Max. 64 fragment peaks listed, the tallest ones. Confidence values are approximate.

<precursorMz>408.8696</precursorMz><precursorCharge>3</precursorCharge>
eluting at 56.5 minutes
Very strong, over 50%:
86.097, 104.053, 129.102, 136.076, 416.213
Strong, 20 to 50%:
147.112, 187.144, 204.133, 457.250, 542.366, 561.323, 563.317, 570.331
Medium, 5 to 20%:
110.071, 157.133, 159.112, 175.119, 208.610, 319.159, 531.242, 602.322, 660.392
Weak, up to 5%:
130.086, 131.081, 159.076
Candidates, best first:
#1 KVATYMDPDGK	confident, 99%
Molecular formula: C53H85N13O18S
Mass error: +1.1 ppm
Explained intensity: 51%
Protein match: Mannose/glucose ABC transporter, glucose-binding periplasmic protein (gtsA, Q88P38)
Protein's organism: Pseudomonas putida
Neutral mass: 1223.587 Da
Residues whose order the peaks leave open: K1-Y5
Ions assigned: 104.053 (imm. M), 129.102 (y1-H2O), 130.086 (y1-NH3), 136.076 (imm. Y), 147.112 (y1), 204.133 (y2), 208.610 (y4²⁺), 319.159 (y3), 416.213 (y4), 531.242 (y5), 563.317 (b5)

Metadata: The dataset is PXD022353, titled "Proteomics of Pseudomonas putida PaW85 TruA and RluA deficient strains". Organism of origin: Pseudomonas putida KT2440. Protein cleavage by trypsin. MS instrument: LTQ Orbitrap XL.